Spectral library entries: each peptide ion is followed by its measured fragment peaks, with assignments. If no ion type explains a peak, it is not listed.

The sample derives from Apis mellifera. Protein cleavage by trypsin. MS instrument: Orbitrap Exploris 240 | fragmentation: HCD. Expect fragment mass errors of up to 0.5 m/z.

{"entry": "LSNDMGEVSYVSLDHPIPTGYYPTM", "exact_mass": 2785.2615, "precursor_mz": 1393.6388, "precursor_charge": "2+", "x": [201.23, 233.17, 251.18, 330.23, 348.21, 412.28, 430.22, 431.23, 511.29, 561.27, 618.32, 729.44, 730.41, 747.37, 846.35, 911.54, 929.44, 930.42, 1139.57, 1140.65, 1276.72, 1591.89, 1592.89, 1647.86, 1690.97, 1830.03, 1854.01, 1858.05, 1941.10, 1942.05], "rel": [1520, 1014, 4556, 1761, 10000, 991, 3948, 1354, 3711, 1051, 845, 781, 791, 969, 760, 745, 3767, 1221, 1456, 837, 1013, 1985, 1208, 1372, 886, 800, 847, 909, 1708, 1059], "ann": ["b2", "y2-H2O", "y2", "y3-H2O", "y3", "b4-H2O", "b4", "b4+i", "y4", "b5", "b6", "b7-H2O", "b7-NH3", "b7", "b8", "y8-H2O", "y8", "y8+i", "y10", "y10+i", "y11", "y14", "y14+i", "b15", "y15", "a17", "y16", "b17", "y17", "y17+i"]}
Estimated confidence: 99%

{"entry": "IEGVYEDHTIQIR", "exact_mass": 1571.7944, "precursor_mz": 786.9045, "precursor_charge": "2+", "x": [136.16, 175.23, 215.13, 243.22, 288.26, 300.21, 416.32, 529.33, 630.50, 631.44, 637.47, 767.52, 882.51, 1011.61, 1012.55, 1157.65, 1174.68, 1175.71], "rel": [8555, 4009, 6260, 7144, 1229, 10000, 3374, 2510, 4575, 1213, 1175, 5151, 3333, 4529, 2096, 1068, 4932, 3491], "ann": ["imm Y", "y1", "a2", "b2", "y2", "b3", "y3", "y4", "y5", "y5+i", "y10²⁺", "y6", "y7", "y8", "y8+i", "b10", "y9", "y9+i"]}
Estimated confidence: 99%

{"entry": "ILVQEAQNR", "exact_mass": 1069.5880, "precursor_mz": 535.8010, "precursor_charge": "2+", "x": [157.22, 175.26, 199.26, 227.28, 272.18, 289.29, 326.34, 364.30, 373.30, 400.34, 401.34, 417.31, 418.29, 454.31, 471.32, 472.30, 488.32, 489.26, 599.40, 600.38, 617.43, 618.37, 727.49, 728.41, 729.41, 745.42, 746.42, 827.52, 828.48, 844.48, 845.50, 957.65, 958.64], "rel": [317, 1098, 10000, 8022, 654, 994, 346, 1299, 204, 470, 136, 834, 205, 227, 463, 139, 3865, 770, 371, 381, 5664, 1434, 677, 2312, 690, 7188, 2585, 493, 226, 8784, 3679, 1659, 883], "ann": ["y1-H2O", "y1", "a2", "b2", "y2-NH3", "y2", "b3", "y6-H2O²⁺", "y6²⁺", "y3-NH3", "y3-NH3+i", "y3", "y3+i", "b4", "y4-NH3", "y4-NH3+i", "y4", "y4+i", "y5-H2O", "y5-NH3", "y5", "y5+i", "y6-H2O", "y6-NH3", "y6-NH3+i", "y6", "y6+i", "y7-NH3", "y7-NH3+i", "y7", "y7+i", "y8", "y8+i"]}
Estimated confidence: 99%

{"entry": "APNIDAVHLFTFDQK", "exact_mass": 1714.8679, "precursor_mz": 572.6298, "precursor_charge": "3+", "x": [141.24, 147.19, 169.18, 257.24, 258.24, 275.30, 283.19, 390.30, 494.29, 511.27, 518.33, 537.31, 582.34, 638.41, 639.33, 717.51, 785.46, 786.41, 898.55, 1035.59, 1036.62], "rel": [6157, 3513, 3235, 5566, 10000, 6006, 2759, 2756, 1282, 2440, 1632, 3103, 1049, 2622, 1285, 1213, 5044, 1786, 2764, 2357, 1606], "ann": ["a2", "y1", "b2", "y2-H2O", "y2-NH3", "y2", "b3", "y3", "b5-NH3", "b5", "y8²⁺", "y4", "b6", "y5", "y5+i", "y12²⁺", "y6", "y6+i", "y7", "y8", "y8+i"]}
Estimated confidence: 99%